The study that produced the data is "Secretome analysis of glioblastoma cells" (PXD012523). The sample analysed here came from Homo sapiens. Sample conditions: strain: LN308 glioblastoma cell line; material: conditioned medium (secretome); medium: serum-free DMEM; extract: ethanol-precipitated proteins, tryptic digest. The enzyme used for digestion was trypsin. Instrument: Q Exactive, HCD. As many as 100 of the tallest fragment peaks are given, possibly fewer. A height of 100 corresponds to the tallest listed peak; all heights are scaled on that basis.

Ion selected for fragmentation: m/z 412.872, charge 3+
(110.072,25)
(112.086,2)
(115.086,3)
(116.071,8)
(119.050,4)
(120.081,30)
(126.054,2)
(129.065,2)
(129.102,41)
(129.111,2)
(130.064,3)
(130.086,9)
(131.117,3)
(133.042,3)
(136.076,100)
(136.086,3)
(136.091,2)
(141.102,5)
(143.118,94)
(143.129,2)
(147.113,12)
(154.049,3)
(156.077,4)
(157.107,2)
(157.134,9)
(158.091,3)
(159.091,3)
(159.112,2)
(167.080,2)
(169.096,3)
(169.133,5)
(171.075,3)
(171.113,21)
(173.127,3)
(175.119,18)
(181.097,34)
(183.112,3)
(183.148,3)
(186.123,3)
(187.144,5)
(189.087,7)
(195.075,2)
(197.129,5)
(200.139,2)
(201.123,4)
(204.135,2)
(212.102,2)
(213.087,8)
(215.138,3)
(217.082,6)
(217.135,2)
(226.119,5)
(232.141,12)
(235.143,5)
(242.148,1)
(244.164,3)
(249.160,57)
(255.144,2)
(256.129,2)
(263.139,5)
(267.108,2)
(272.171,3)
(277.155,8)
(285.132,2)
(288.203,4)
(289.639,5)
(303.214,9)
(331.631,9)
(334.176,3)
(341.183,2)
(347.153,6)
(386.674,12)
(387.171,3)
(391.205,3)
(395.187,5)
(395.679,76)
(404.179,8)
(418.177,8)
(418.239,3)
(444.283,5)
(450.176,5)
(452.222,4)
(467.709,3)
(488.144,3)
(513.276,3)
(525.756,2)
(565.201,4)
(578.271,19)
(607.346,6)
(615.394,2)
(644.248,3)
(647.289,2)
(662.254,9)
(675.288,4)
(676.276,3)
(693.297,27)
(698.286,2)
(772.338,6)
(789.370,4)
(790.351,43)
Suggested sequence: AVYLPN(+0.98)C(+57.02)DRK (0.99)
Elemental formula: C53H85N15O17S
Monoisotopic mass: 1235.5969 Da
Matched intensity: 62%
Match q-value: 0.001
Protein: Insulin-like growth factor-binding protein 5 (IGFBP5, P24593)
Location: 213-222
Neutral mass: 1235.594 Da
Residues the ladder does not order: A1-V2
Fragment matches:
112.086,immonium R-NH3
129.102,y1-H2O
130.086,y1-NH3
133.042,immonium C(cam)
136.076,immonium Y
143.118,a2
147.113,y1
171.113,b2
213.087,internal-PN(+0.98)
235.143,internal-VY-CO
249.160,internal-YL-CO
263.139,internal-VY
277.155,internal-YL
289.639,y4++
303.214,y2
334.176,b3
347.153,y5++
386.674,y6-H2O++
395.679,y6++
418.239,y3
452.222,y7++
488.144,internal-PN(+0.98)C(+57.02)D
578.271,y4
644.248,internal-PN(+0.98)C(+57.02)DR
675.288,y5-H2O
676.276,y5-NH3
693.297,y5
772.338,y6-H2O
790.351,y6